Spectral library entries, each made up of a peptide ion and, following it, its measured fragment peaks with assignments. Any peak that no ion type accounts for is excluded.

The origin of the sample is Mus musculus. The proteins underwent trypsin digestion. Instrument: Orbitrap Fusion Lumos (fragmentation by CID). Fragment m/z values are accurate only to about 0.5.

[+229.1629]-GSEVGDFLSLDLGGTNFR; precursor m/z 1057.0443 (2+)
{503.3, 118} <b3>
{537.2, 47} <y4>
{574.6, 47} <a4>
{602.5, 147} <b4>
{651.3, 71} <y6>
{764.4, 1000} <y7>
{774.3, 688} <b6>
{879.4, 76} <y8>
{921.6, 63} <b7>
{1048.2, 300} <precursor-H2O²⁺>
{1079.5, 97} <y10>
{1121.5, 65} <b9>
{1192.7, 146} <y11>
{1339.7, 461} <y12>
{1349.9, 712} <b11>
{1462.9, 111} <b12>
{1494.8, 49} <y14-NH3>
{1512.0, 135} <y14>
{1593.0, 68} <y15-H2O>
{1611.0, 221} <y15>
Confidence: secure, 99%

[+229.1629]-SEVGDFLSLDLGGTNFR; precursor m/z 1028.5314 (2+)
{446.3, 146} <b2>
{545.4, 65} <b3>
{651.3, 72} <y6>
{717.4, 591} <b5>
{718.3, 289} <b5 13C>
{764.4, 1000} <y7>
{765.4, 466} <y7 13C>
{879.4, 63} <y8>
{977.4, 155} <b7>
{978.6, 70} <b7 13C>
{992.6, 78} <y9>
{1064.4, 186} <b8>
{1079.5, 116} <y10>
{1177.7, 89} <b9>
{1292.8, 272} <b10>
{1339.7, 162} <y12>
Confidence: secure, 99%